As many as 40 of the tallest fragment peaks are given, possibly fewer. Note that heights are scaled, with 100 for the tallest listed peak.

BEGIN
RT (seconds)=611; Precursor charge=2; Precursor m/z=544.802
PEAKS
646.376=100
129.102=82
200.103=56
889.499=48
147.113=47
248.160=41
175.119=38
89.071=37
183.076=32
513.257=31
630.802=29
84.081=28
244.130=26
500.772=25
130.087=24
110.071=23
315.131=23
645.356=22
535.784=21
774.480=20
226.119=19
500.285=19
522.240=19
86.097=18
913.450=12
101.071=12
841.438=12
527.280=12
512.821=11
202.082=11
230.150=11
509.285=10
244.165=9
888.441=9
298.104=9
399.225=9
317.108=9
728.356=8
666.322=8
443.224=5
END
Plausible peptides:
- AQDKPSTLTK [99%]
PTMs: none
Molecular formula: C46H81N13O17
Cleavages seen: 7 of 9
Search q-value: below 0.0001
Protein match: TLC domain-containing protein (A0A7M7LMW6)
Annotated peaks:
ion	m/z
y1	147.113
y2	248.160
y6	646.376
y8	889.499
y9^2	509.285
b2	200.103
b3	315.131
b4	443.224
b7	728.356
b8	841.438
y1-H2O	129.102
y1-NH3	130.087
y2-H2O	230.150
y9-NH3^2	500.772
b2-NH3	183.076
b3-NH3	298.104
int DK	244.130
int PSTL	399.225
Imm-K-NH3	84.081
Imm-L/I	86.097
Imm-Q	101.071

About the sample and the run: Sample: Nasonia vitripennis. Protein cleavage by trypsin. The experiment used Q Exactive HF as its mass spectrometer.